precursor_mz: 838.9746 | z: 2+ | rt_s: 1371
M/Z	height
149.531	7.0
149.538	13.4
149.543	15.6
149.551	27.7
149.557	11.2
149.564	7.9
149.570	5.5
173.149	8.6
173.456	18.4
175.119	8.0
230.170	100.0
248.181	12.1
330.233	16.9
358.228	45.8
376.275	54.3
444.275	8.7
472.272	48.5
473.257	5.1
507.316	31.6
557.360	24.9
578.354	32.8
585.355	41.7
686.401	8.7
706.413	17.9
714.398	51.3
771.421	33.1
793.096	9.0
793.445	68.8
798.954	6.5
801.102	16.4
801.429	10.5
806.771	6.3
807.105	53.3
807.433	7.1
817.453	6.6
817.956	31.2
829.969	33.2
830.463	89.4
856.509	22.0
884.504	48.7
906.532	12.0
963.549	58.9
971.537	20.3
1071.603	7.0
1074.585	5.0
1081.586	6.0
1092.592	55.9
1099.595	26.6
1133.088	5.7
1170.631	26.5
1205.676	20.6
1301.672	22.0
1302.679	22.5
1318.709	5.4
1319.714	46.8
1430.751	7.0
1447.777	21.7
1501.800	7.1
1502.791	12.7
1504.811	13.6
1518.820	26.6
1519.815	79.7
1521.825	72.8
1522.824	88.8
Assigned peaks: cleaved tag at 230.17, a1 at 330.23, b1 at 358.23, y1 at 376.28, a2 at 444.28, b2 at 472.27, y2 at 507.32, a3 at 557.36, y3 at 578.35, b3 at 585.36, a4 at 686.40, y4 at 706.41, b4 at 714.40, b5 at 771.42, y5 at 793.45, parent-H2O(2+) at 829.97, parent-NH3(2+) at 830.46, a6 at 856.51, b6 at 884.50, y6 at 906.53, y7 at 963.55, b7 at 971.54, a8 at 1071.60, y8-H2O at 1074.59, b8-H2O at 1081.59, y8 at 1092.59, b8 at 1099.60, b9 at 1170.63, y9 at 1205.68, b10 at 1301.67, b10 iso1 at 1302.68, y10 at 1319.71
Interpretation: (tmt)-QNIEGISQAMK(tmt) [0.99]
Molecular formula: C66[13C]8H127N17[15N]2O22S
Calculated mass: 1675.9333 Da
Taxon: Homo sapiens
Neutral mass: 1675.935 Da
Residues whose order the peaks leave open: none

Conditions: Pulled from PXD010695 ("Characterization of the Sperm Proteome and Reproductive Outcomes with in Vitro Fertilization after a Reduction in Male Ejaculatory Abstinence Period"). Organism(s): Homo sapiens. Conditions of this sample: material: sperm from semen; clinical group: normal. Digestion enzyme: trypsin. The mass spectrometer used was Orbitrap Fusion, with HCD as the fragmentation method.